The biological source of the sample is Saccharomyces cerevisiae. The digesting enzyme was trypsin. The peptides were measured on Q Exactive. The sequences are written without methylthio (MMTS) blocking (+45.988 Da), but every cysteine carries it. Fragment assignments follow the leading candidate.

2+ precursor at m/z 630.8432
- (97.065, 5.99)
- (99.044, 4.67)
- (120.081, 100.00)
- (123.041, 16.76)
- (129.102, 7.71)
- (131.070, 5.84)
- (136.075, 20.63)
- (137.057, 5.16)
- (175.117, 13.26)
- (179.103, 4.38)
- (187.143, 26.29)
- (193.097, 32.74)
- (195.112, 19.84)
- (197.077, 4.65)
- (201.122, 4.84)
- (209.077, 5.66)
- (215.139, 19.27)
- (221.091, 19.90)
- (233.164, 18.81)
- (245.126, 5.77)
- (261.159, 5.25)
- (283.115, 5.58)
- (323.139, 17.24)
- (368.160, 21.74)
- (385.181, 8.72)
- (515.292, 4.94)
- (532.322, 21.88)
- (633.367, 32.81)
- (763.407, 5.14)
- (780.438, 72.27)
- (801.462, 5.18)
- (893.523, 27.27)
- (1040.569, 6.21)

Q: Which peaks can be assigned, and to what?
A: y1 +R at 175.117 | y4 +PFI at 532.322 | y5 +T at 633.367 | y6 +F at 780.438 | y7 +L at 893.523 | b2 +GY at 221.091 | b3 +F at 368.160 | y4-NH3 at 515.292 | y6-NH3 at 763.407 | a2 at 193.097 | int FL-CO at 233.164 | int PF at 245.126 | int FL at 261.159 | imm. F at 120.081 | imm. Y at 136.075

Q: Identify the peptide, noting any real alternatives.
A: GYFLFTPFIR [0.99]

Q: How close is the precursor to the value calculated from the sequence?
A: The calculated m/z equals 630.8424; accordingly, the error equals +1.2 ppm.

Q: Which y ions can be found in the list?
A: y1, y4, y5, y6 and y7.

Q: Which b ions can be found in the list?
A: b2 and b3.

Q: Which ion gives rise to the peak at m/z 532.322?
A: m/z 532.322 is labelled y4, which refers to the last 4 residues (PFIR), charge 1+.